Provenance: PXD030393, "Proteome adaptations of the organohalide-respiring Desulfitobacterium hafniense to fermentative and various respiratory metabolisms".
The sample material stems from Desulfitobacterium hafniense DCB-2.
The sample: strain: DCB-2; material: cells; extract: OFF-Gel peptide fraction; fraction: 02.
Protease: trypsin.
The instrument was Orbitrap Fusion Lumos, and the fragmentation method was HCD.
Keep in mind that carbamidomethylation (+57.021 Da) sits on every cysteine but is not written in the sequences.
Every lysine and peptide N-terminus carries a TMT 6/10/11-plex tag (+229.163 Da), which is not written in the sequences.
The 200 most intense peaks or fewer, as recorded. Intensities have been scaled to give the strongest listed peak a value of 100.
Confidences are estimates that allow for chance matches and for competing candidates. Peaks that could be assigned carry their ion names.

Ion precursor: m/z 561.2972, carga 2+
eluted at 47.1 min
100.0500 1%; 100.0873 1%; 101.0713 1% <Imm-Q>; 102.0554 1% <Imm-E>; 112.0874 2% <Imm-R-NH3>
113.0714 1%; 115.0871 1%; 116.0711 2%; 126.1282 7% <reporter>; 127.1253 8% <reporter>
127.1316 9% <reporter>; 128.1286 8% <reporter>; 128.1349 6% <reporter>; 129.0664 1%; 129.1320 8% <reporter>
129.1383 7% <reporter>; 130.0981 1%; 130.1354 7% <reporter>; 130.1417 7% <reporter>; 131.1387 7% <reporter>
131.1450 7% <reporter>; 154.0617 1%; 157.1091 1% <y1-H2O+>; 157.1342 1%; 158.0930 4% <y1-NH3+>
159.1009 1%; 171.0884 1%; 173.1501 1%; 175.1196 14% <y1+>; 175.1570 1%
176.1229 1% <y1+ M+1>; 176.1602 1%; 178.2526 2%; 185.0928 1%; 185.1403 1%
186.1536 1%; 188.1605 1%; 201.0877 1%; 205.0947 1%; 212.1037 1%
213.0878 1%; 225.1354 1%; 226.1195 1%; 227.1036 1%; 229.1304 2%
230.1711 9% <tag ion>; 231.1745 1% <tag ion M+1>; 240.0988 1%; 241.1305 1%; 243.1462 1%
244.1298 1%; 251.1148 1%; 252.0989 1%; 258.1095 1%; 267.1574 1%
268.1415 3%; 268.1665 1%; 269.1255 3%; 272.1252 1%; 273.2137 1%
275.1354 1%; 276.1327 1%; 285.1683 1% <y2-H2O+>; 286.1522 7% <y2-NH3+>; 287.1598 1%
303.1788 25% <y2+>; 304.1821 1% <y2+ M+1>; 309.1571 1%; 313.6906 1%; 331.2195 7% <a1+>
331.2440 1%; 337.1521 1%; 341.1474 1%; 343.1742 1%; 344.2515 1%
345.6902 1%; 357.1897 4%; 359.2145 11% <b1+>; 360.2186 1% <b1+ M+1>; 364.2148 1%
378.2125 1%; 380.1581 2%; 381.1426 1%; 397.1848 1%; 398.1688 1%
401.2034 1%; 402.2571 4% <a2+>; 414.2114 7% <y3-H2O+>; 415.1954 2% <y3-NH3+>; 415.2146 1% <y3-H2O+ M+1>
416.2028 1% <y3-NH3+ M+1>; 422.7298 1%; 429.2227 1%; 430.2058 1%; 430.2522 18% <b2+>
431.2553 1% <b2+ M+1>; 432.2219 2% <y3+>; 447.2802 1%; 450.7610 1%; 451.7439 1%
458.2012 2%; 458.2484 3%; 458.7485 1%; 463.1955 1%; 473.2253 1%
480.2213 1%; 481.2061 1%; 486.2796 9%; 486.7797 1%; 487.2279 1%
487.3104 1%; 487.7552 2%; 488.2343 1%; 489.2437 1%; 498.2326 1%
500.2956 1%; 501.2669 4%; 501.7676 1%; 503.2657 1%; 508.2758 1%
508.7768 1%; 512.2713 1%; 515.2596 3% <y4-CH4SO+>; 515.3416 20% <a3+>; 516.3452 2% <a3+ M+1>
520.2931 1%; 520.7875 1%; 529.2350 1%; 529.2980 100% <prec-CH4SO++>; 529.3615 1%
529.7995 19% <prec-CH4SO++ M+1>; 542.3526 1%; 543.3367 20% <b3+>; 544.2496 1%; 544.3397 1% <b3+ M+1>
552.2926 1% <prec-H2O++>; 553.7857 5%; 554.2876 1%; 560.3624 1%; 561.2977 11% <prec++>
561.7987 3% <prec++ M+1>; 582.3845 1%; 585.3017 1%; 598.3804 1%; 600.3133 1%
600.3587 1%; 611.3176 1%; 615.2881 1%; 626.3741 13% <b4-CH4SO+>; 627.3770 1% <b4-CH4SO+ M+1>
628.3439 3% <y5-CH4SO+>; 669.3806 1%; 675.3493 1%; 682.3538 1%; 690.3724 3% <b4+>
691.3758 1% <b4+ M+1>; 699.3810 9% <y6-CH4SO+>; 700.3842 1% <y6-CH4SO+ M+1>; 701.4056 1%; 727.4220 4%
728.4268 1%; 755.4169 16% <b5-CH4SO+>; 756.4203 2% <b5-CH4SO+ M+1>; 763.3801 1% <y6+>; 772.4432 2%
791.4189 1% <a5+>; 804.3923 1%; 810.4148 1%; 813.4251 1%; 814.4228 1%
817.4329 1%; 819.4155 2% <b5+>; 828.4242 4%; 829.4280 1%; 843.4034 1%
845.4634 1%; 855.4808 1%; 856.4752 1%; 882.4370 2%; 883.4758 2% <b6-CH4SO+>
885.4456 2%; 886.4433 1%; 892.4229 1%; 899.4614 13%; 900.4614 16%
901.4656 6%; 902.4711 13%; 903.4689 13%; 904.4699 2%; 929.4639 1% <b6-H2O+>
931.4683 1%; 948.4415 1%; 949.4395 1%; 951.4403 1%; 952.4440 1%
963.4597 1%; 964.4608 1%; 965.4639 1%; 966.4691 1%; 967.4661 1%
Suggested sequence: EAIM(+15.99)EQR
Conf.: 0.99
Not ruled out: n/a
Modifications: oxidation on M4
Theoretical neutral mass: 1120.5749 Da
Precursor mass error: +4.4 ppm
Matched intensity: 68%
Bond coverage: 6 of 6
From protein: Smf/DprA SLOG domain-containing protein (Dhaf_0674, B8FVV3)
Position in protein: 210-216
Taxon: Desulfitobacterium hafniense
Residues whose order the peaks leave open: none